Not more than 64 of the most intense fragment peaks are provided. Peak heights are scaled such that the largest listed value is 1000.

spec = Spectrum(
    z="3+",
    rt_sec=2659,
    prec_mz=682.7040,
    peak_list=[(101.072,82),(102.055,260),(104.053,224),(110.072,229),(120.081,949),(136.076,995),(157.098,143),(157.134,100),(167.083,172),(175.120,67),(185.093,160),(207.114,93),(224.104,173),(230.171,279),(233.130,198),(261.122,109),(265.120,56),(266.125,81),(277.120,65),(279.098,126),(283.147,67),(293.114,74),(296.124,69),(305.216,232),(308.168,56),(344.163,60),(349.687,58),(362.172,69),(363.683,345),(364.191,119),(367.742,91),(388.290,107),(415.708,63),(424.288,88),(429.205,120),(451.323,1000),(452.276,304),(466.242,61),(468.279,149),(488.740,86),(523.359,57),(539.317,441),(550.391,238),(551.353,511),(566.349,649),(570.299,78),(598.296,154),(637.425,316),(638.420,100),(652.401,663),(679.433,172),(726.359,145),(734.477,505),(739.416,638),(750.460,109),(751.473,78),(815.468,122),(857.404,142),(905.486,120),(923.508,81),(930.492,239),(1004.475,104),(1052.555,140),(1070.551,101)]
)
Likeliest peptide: (+304.21)-FVMGPSEMEPSVK(+304.21)
Reliability: 0.99
Modified residues: a TMTpro tag on the N-terminus and a TMTpro tag on K13
Chemical formula: C79[13C]14H150N16[15N]4O26S2
Error: +3.9 ppm
Matched intensity: 40%
Organism: Mus musculus
Fragment assignments: [(451.323, "y1"), (120.081, "imm(F)"), (739.416, "b4"), (551.353, "b2"), (734.477, "y4"), (637.425, "y3"), (102.055, "imm(E)"), (550.391, "y2"), (305.216, "whole tag"), (104.053, "imm(M)"), (1052.555, "b7"), (905.486, "b6-H2O"), (367.742, "y4^2"), (424.288, "a1"), (923.508, "b6"), (523.359, "a2")]

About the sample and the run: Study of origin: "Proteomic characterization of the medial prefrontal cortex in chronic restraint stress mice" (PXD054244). The sample is from Mus musculus. Experimental condition: material: medial prefrontal cortex. Proteins were subjected to digestion with trypsin. Instrument used: Orbitrap Fusion Lumos.